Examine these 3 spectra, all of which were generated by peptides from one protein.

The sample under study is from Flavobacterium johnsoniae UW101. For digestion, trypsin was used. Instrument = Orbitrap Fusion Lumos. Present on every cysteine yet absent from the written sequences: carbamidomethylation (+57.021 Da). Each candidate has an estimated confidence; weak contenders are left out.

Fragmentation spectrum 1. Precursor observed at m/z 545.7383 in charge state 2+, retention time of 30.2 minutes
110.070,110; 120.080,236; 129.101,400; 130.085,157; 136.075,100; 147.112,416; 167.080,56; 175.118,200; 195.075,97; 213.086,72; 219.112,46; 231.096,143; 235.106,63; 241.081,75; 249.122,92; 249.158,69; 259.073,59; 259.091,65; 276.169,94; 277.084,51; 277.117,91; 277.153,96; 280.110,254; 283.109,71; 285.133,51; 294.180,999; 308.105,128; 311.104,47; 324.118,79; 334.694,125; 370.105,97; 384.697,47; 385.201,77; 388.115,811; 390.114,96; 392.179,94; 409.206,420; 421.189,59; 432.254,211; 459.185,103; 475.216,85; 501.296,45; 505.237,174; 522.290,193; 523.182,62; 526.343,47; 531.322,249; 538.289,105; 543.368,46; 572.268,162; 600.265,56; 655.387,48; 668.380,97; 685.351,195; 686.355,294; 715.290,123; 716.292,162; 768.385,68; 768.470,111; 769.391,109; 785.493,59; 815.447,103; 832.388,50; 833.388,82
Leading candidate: EEM[Oxidation]YIDFK
ID confidence: 0.99
Fragment annotation:
y1+	147.112
y2+	294.180
y3+	409.206
y4+	522.290
y5+	685.351
y6+	832.388
b2+	259.091
y1-H2O+	129.101
y1-NH3+	130.085
y2-H2O+	276.169
y2-NH3+	277.153
y3-NH3+	392.179
y6-CH4SO+	768.385
b2-H2O+	241.081
b3-H2O+	388.115
a2+	231.096
int. EM[Oxidation]-H2O	259.073
int. EM[Oxidation]	277.084
int. M[Oxidation]Y-CO	283.109
int. M[Oxidation]Y	311.104
F immonium	120.080
Y immonium	136.075

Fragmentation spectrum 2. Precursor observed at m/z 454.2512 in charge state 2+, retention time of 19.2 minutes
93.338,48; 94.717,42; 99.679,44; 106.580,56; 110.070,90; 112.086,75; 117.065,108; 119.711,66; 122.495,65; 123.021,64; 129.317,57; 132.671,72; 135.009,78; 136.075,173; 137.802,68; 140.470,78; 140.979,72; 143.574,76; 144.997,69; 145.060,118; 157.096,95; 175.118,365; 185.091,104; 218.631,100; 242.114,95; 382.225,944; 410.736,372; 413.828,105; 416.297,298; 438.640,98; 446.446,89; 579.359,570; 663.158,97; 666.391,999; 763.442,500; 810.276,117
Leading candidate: SGPSYIKR
ID confidence: 0.99
Fragment annotation:
y1+	175.118
y3+	416.297
y4+	579.359
y5+	666.391
y6+	763.442
y6++	382.225
y7++	410.736
b2+	145.060
b3+	242.114
a2+	117.065
int. PS-CO	157.096
int. PS	185.091
R-NH3 immonium	112.086
Y immonium	136.075

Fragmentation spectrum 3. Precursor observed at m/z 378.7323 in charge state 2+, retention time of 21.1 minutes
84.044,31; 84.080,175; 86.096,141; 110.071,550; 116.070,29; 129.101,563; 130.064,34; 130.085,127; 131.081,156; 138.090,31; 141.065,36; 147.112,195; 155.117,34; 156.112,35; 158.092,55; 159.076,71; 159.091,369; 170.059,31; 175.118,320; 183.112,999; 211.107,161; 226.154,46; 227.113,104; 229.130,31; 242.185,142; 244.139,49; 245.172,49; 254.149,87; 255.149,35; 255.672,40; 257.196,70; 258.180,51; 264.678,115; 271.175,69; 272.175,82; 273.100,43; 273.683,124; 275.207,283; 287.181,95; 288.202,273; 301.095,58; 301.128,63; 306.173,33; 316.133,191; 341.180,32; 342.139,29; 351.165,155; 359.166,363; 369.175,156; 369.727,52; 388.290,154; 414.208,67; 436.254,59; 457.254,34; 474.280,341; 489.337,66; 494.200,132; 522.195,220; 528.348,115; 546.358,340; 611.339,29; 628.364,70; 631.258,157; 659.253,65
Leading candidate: [Gln->pyro-Glu]-QVGTIKK
ID confidence: 0.99
Fragment annotation:
y1+	147.112
y2+	275.207
y3+	388.290
y4+	489.337
y4++	245.172
y5+	546.358
y5++	273.683
b2+	211.107
b4+	369.175
y1-H2O+	129.101
y1-NH3+	130.085
y2-H2O+	257.196
y2-NH3+	258.180
y5-H2O+	528.348
y5-H2O++	264.678
b4-H2O+	351.165
a1+	84.044
a2+	183.112
a4+	341.180
p-H2O++	369.727
K-NH3 immonium	84.080
L/I immonium	86.096

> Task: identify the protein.
DNA topoisomerase (ATP-hydrolyzing) (Fjoh_2475, A5FH14).

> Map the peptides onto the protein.
EEMYIDFK (411-418), SGPSYIKR (609-616), QVGTIKK (659-665).

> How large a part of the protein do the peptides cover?
3% (23 of 906 residues).